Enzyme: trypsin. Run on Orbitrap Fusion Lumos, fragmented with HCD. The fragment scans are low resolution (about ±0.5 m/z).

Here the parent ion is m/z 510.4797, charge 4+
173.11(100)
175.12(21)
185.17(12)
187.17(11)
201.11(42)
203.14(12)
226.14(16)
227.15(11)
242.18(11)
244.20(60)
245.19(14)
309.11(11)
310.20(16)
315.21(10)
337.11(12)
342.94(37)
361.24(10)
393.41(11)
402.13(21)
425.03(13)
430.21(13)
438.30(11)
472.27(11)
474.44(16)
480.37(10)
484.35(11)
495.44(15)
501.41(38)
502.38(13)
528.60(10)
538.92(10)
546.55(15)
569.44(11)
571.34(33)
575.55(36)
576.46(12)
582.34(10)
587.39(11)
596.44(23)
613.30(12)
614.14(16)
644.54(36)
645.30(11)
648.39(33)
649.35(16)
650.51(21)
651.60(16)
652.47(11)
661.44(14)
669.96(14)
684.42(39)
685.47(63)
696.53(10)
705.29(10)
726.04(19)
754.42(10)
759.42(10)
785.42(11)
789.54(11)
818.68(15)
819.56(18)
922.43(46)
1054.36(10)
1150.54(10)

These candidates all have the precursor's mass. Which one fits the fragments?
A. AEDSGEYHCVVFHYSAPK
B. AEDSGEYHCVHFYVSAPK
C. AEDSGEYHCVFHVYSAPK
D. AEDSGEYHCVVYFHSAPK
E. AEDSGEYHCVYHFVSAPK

Selected: E, AEDSGEYHCVYHFVSAPK. Match counts for b and y ions: 16 for A, 16 for B, 15 for C, 17 for D and 20 for E.

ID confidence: almost certain
What each peak is: a2 (173.11) | y2 (244.20) | b2 (201.11) | y5 (501.41) | y11^2 (644.54) | y6 (648.39) | y4 (402.13) | y12^2 (726.04) | b14^2 (819.56) | y2-H2O (226.14) | y6 isotope (649.35) | y5 isotope (502.38) | y11^3 (430.21) | y5-NH3 or y12^3 (484.35) | y7^2 (393.41) | y7 (785.42) | b12^2 (696.53) | y3 (315.21) | y10 (1150.54)